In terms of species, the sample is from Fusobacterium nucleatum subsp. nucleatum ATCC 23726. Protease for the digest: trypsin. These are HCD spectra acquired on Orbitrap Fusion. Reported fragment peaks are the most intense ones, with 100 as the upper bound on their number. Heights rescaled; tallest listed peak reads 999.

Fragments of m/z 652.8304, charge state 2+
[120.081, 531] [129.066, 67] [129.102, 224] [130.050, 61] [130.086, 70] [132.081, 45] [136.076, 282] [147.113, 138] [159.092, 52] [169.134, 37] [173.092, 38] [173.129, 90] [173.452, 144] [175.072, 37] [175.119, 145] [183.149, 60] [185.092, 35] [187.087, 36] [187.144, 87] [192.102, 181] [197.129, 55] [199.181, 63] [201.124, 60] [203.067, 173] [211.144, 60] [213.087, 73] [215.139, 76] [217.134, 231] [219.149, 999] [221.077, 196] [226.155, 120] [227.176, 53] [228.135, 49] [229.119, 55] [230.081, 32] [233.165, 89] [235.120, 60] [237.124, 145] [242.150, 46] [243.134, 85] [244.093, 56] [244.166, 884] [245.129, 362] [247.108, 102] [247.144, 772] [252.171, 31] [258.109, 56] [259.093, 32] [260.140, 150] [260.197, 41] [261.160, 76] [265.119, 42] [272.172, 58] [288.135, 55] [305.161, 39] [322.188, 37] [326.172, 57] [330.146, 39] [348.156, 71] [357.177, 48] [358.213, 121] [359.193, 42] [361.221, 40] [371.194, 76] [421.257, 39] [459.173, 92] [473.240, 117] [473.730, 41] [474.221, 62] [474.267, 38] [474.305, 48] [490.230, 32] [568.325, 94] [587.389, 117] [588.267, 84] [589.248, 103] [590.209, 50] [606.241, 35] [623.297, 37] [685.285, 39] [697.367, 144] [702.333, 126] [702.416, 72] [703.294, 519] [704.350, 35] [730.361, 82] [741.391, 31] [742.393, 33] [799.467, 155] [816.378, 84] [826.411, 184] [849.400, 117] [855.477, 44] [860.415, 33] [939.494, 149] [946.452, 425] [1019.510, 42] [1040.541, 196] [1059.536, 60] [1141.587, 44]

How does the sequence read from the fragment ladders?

The precursor, m/z 652.8304 with charge state 2+, has neutral mass 1303.646 Da.

y ladder (C-terminus first), start = water + proton (19.018):
y1 175.119: +156.101 = R
y2 322.188: +147.069 = F
y3 421.257: +99.069 = V
y4 568.325: +147.068 = F
y5 697.367: +129.042 = E
y6 826.411: +129.044 = E
y7 939.494: +113.083 = L/I
y8 1040.541: +101.047 = T
y9 1141.587: +101.046 = T
How far from the last y ion to MH+? 163.07 = Y

The matched peptide reads YTTLEEFVFR and has a calculated mass of 1303.645 Da. The steps do not tell L from I, so the letters chosen there are not shown by the ladders.

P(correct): 0.99
Interpreted peaks: imm F = 120.081 | imm Y = 136.076 | y1 = 175.119 | a2 = 237.124 | b2-H2O = 247.108 | b2 = 265.119 | y2-NH3 = 305.161 | y2 = 322.188 | b3-H2O = 348.156 | y3 = 421.257 | y4 = 568.325 | y5 = 697.367 | y6 = 826.411 | y7 = 939.494 | y8 = 1040.541 | y9 = 1141.587
Probable co-eluting peptide: VFLPFIDDDPK (2+), giving y1 = 147.113 | y2 = 244.166 | b2 = 247.144 | y3 = 359.193 | y4 = 474.221 | y5 = 589.248 | y6 = 702.333 | y7 = 849.400 | y8 = 946.452 | y9 = 1059.536